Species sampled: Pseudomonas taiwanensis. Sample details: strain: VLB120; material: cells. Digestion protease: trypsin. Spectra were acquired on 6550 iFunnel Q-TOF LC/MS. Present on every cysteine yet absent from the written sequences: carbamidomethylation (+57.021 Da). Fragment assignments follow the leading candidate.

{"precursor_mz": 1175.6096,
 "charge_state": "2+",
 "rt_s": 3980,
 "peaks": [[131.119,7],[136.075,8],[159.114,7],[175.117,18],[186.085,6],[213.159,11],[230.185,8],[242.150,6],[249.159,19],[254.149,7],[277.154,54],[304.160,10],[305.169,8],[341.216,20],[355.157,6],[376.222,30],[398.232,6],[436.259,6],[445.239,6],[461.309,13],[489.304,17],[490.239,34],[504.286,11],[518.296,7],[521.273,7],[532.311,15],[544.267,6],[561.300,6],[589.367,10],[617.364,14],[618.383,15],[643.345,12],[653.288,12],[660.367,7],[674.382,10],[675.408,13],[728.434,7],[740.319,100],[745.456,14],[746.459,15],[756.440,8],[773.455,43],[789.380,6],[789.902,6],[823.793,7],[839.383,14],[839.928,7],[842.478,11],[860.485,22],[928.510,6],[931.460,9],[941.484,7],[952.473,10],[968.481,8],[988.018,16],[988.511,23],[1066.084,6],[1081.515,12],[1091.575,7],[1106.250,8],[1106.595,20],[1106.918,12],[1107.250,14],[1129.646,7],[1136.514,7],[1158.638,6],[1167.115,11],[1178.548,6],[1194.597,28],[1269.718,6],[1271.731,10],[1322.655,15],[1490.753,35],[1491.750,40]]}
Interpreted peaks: 175.117 (y1), 304.160 (y2), 653.288 (y5), 740.319 (y6), 839.383 (y7), 952.473 (y8), 1081.515 (y9), 1194.597 (y10), 1322.655 (y11), 1490.753 (y13), 931.460 (y17^2), 988.018 (y18^2), 277.154 (b2), 376.222 (b3), 489.304 (b4), 617.364 (b5), 674.382 (b6), 773.455 (b7), 860.485 (b8), 1269.718 (b12), 842.478 (b8-18), 249.159 (a2), 461.309 (a4), 589.367 (a5), 745.456 (a7), 1167.115 (precursor-17^2), 186.085 (int(QG)), 213.159 (int(LV)), 242.150 (int(LQ)), 341.216 (int(VLQ)), 136.075 (imm. Y), 988.511 (y18^2 iso1), 1491.750 (y13 iso1)
Putative IDs:
1) YLVLQGVSPAQLELVSYGEER (confidence 0.99)
Mods: none
Chemical formula: C106H168N26O34
Monoisotopic mass: 2349.2216 Da
Bond coverage: 16 of 20
Source protein: Peptidoglycan-associated lipoprotein (pal, A0A7L9GG11)
Organism: Pseudomonas taiwanensis